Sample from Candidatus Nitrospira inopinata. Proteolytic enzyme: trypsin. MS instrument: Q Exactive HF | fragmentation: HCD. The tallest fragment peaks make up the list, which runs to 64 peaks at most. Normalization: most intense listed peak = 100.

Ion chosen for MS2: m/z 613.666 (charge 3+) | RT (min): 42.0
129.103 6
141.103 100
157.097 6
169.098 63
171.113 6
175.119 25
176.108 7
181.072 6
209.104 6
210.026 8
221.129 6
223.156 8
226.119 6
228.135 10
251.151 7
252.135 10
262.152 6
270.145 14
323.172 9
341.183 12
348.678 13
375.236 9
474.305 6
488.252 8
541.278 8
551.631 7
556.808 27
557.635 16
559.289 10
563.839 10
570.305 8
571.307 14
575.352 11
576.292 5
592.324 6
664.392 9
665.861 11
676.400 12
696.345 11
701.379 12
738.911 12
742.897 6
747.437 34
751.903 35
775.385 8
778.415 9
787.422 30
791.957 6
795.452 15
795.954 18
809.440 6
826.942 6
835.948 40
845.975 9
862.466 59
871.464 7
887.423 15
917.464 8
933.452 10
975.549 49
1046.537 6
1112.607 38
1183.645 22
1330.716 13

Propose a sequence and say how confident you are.
1. PAPATAFAHLDATTVLSR, 99%

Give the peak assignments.
y1 175.119
y2 262.152
y3 375.236
y4 474.305
y5 575.352
y6 676.400
y7 747.437
y8 862.466
y9 975.549
y10 1112.607
y10²⁺ 556.808
y11 1183.645
y11²⁺ 592.324
y12 1330.716
y12²⁺ 665.861
y13²⁺ 701.379
y14²⁺ 751.903
y15²⁺ 787.422
y16²⁺ 835.948
y16³⁺ 557.635
y17²⁺ 871.464
b2 169.098
y14-H2O²⁺ 742.897
y15-H2O²⁺ 778.415
y16-H2O²⁺ 826.942
a2 141.103
internal AH 209.104
internal HL-CO 223.156
internal HL 251.151
internal PAT-H2O 252.135
internal PAT 270.145
internal APAT 341.183
internal PATAF 488.252
internal PATAFA 559.289